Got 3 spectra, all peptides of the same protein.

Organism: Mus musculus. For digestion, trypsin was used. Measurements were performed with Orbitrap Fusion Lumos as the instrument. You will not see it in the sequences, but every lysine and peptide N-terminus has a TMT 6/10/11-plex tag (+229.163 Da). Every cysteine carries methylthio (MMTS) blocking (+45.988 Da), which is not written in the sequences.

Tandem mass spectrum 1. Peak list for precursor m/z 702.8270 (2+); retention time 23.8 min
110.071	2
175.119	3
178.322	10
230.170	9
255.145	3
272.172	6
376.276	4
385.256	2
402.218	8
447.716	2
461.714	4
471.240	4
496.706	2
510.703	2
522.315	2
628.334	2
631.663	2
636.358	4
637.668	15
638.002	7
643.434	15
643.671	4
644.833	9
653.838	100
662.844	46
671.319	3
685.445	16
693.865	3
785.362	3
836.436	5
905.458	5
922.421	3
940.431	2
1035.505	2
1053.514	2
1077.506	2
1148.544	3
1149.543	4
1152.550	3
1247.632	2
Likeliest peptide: GDS(ph)AENHLPR, probability 99%
Peak labels: immonium H 110.071; y1 175.119; tag ion 230.170; y2-NH3 255.145; y2 272.172; y3 385.256; b2 402.218; b7-H3PO4^2 461.714; b3-H3PO4 471.240; b7^2 510.703; y4 522.315; y5 636.358; prec-H3PO4^2 653.838; b5-H3PO4 671.319; b6-H3PO4 785.362; y7 836.436; y8-H3PO4 905.458; b7-H3PO4 922.421; b8-H3PO4 1035.505

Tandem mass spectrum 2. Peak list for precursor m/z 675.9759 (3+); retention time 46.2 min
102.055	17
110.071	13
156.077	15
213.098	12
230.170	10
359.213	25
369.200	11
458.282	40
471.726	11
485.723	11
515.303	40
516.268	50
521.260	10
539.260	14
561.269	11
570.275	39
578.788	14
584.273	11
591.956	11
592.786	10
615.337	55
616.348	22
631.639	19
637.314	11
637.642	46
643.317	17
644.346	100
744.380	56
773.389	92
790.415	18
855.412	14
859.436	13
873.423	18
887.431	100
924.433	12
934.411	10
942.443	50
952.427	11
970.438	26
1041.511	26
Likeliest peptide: EVGEENVS(ph)EEVFRGH, probability 99%
Peak labels: immonium E 102.055; immonium H 110.071; y1 156.077; y2 213.098; tag ion 230.170; b1 359.213; y3 369.200; b2 458.282; y8-H3PO4^2 471.726; b3 515.303; y4 516.268; y9-H3PO4^2 521.260; y5 615.337; a4 616.348; prec-H3PO4^3 643.317; b4 644.346; y6 744.380; b5 773.389; y7-H2O 855.412; a6 859.436; y7 873.423; b6 887.431; y8-H3PO4 942.443; y9-H3PO4 1041.511

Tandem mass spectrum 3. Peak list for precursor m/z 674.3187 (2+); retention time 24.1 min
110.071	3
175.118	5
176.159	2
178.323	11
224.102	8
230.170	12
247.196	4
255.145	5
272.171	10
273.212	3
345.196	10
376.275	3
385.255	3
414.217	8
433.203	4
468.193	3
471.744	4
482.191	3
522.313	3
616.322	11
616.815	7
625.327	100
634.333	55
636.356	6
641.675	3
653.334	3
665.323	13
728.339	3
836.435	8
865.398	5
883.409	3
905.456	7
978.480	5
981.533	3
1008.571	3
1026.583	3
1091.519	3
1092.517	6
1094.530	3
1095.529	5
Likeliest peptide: DS(ph)AENHLPR, probability 99%
Peak labels: immonium H 110.071; y1 175.118; tag ion 230.170; y2-NH3 255.145; y2 272.171; b1 345.196; y3 385.255; b2-H3PO4 414.217; b6-H3PO4^2 433.203; b6^2 482.191; y4 522.313; prec-H3PO4^2 625.327; y5 636.356; b5-H3PO4 728.339; y7 836.435; b6-H3PO4 865.398; y8-H3PO4 905.456; b7-H3PO4 978.480

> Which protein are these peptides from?
Histidine-rich calcium-binding protein (Hrc, Q9WVE4).

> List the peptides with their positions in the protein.
EVGEENVSEEVFRGH (97-111), GDSAENHLPR (127-136), DSAENHLPR (128-136).

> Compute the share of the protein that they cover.
3% (25 of 738 residues).